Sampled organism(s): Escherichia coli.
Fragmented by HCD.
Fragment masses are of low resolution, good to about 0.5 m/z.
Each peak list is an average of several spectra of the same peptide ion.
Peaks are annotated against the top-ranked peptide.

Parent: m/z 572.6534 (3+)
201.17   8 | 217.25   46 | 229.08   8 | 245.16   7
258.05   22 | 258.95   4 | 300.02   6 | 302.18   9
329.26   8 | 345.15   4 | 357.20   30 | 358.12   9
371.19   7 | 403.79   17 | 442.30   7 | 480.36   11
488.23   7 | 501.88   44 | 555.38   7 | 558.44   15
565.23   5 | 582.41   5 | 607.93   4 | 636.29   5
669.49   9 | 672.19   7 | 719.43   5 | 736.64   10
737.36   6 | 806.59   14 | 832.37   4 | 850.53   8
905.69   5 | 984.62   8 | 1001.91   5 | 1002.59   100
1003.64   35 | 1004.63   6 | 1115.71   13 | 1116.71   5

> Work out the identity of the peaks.
217.25 a2
245.16 b2
302.18 b3
403.79 y8(2+)
501.88 y10(2+)
558.44 y11(2+)
582.41 y6
607.93 y12(2+)
669.49 y7
736.64 y15(2+)
806.59 y8
905.69 y9
984.62 y10-18
1002.59 y10
1003.64 y10 iso1
1115.71 y11

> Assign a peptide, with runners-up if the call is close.
LMGAEVIPVHSGSATL(+6)K (prob. 0.99)

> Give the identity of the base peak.
It is y10 at m/z 1002.59: the last 10 residues (PVHSGSATLK), charge 1+.

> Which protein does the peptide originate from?
Tryptophan synthase beta chain (trpB, P0A879), residues 151 to 167.